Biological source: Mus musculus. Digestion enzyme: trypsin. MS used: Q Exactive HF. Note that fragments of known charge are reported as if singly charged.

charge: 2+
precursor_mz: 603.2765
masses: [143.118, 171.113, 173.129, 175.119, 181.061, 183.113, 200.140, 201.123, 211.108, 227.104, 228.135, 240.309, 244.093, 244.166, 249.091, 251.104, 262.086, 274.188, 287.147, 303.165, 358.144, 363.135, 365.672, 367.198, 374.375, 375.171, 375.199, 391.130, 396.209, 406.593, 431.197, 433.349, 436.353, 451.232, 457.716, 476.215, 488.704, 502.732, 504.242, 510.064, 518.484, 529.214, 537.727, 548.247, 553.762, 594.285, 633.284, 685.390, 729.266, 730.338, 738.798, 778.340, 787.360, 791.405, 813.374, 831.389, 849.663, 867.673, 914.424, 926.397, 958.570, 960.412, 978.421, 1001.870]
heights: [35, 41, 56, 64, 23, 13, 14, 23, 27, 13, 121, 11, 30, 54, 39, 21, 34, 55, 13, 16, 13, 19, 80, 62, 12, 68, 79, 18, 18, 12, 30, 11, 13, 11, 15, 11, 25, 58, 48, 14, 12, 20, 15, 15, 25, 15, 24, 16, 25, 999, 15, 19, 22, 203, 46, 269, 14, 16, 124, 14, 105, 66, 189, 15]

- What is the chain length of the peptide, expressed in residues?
  Residues: 10.

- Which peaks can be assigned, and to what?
  175.119: y1, 375.199: y3, 504.242: y4, 633.284: y5, 730.338: y6, 365.672: y6^2, 831.389: y7, 978.421: y8, 228.135: b2, 375.171: b3, 476.215: b4, 813.374: y7-H2O, 914.424: y8-CH4SO, 960.412: y8-H2O, 537.727: y9-H2O^2, 211.108: b2-NH3, 358.144: b3-NH3, 200.140: a2, 227.104: int PE, 249.091: int M(ox)T, 262.086: int NM(ox), 363.135: int NM(ox)T

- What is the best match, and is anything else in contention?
  LNM(ox)TPEEAER - 0.99

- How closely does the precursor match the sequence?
  The error is -0.8 ppm, given a calculated m/z of 603.2770.

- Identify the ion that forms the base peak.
  The peak at m/z 730.338 belongs to y6, i.e. the last 6 residues (PEEAER), charge 1+.

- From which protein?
  Eukaryotic translation initiation factor 3 subunit E (Eif3e, P60229), residues 360 to 369.

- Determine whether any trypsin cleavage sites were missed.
  No missed sites.